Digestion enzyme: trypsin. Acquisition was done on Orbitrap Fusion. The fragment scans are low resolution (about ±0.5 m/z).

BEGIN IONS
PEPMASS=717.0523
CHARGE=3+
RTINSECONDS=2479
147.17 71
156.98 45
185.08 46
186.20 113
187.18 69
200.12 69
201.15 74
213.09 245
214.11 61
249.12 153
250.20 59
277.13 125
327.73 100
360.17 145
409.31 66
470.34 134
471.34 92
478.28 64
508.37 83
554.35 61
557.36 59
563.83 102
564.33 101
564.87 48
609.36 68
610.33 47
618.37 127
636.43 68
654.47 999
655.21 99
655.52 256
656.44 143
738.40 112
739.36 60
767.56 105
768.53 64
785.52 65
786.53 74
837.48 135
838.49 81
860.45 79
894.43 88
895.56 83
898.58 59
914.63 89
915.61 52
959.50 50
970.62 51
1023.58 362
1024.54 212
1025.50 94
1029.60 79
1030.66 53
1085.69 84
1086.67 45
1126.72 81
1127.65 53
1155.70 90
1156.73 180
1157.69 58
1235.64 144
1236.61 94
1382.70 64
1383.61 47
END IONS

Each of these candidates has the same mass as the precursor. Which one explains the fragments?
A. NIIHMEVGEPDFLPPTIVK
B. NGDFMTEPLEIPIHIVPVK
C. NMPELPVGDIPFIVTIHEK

NIIHMEVGEPDFLPPTIVK, listed as A.

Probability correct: 99%
Fragment matches: 654.47: y6, 1023.58: b9, 1024.54: b9 iso1, 1235.64: b11, 837.48: b7, 618.37: b11(2+), 738.40: b6, 767.56: y7, 563.83: y10(2+), 327.73: y6(2+), 1236.61: b11 iso1, 914.63: y8, 894.43: b8, 838.49: b7 iso1, 1126.72: y10, 1029.60: y9, 147.17: y1, 200.12: a2, 636.43: y6-H2O, 609.36: b5, 768.53: y7 iso1, 1382.70: b12, 478.28: b4, 557.36: y5, 1127.65: y10 iso1, 1030.66: y9 iso1, 915.61: y8 iso1, 1383.61: b12 iso1